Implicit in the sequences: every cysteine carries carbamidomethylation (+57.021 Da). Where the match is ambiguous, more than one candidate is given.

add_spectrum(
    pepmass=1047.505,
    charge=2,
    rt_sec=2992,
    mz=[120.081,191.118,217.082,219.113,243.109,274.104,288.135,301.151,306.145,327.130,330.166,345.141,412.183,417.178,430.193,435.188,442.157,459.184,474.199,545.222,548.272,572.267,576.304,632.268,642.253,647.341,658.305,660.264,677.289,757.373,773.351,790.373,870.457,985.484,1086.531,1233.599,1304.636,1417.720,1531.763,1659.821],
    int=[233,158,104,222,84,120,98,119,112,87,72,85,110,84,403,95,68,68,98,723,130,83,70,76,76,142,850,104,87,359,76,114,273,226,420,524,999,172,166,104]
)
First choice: FASEGANIAFTDLVIDEN(-nh3)GK (confidence 75%)
Measured neutral mass: 2092.995 Da
Matched peaks: imm F at 120.081; a2 at 191.118; SE internal at 217.082; b2 at 219.113; GAN internal at 243.109; SEG internal at 274.104; b3-H2O at 288.135; y3 at 301.151; b3 at 306.145; TDL internal at 330.166; ASEG internal at 345.141; y4-H2O at 412.183; b4-H2O at 417.178; y4 at 430.193; b4 at 435.188; b5-H2O at 474.199; y5 at 545.222; y6 at 658.305; b7-NH3 at 660.264; b7 at 677.289; y7 at 757.373; b8-NH3 at 773.351; b8 at 790.373; y8 at 870.457; y9 at 985.484; y10 at 1086.531; y11 at 1233.599; y12 at 1304.636; y13 at 1417.720; y14 at 1531.763; y16 at 1659.821

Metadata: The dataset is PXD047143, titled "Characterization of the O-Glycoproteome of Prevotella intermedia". Sample: Prevotella intermedia ATCC 25611 = DSM 20706. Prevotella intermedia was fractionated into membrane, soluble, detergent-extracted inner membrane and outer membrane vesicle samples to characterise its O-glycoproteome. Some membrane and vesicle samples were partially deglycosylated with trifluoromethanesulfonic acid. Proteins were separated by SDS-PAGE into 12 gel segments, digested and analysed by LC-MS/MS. Sample conditions: strain: ATCC 25611. For digestion, trypsin was used. The fragmentation method was HCD, and the measurements were made on Orbitrap Fusion Lumos.